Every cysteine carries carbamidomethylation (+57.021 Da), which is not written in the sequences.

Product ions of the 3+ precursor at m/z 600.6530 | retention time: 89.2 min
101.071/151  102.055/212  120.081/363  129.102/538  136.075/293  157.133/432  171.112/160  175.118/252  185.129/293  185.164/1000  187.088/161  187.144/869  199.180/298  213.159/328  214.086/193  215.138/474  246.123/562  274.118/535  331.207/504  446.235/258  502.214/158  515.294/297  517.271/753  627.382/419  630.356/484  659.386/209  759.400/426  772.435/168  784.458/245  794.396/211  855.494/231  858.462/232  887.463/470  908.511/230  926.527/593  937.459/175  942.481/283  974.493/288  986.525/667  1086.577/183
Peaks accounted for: 175.118: y1, 331.207: y3, 446.235: y4, 517.271: y5, 630.356: y6, 759.400: y7, 858.462: y8, 1086.577: y10, 794.396: y14^2, 213.159: b2, 942.481: b8, 185.164: a2, 502.214: internal DEKE, 102.055: Imm-E
Peptide matches:
1. VIDEKEVEVEIADGVR: 0.99
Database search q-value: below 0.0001
Observed mass: 1798.937 Da
Residues whose order the peaks leave open: V1-I2, D3-E6, V7-E8, G14-V15

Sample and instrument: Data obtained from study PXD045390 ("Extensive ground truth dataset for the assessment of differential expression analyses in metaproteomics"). A ground-truth metaproteomics dataset built to benchmark statistical methods for differential protein abundance. Six microbes were grown in biological quadruplicate under one or two conditions (temperature, light, medium, or closely related strains) and their peptides were mixed at defined ratios into three background matrices (mouse feces, sterile corn root, gnotobiotic mouse feces), giving 13 mixes of different complexity in quadruplicate; pure cultures were also measured. Proteins were subjected to digestion with trypsin. Spectra were recorded on Orbitrap Exploris 480 using HCD fragmentation.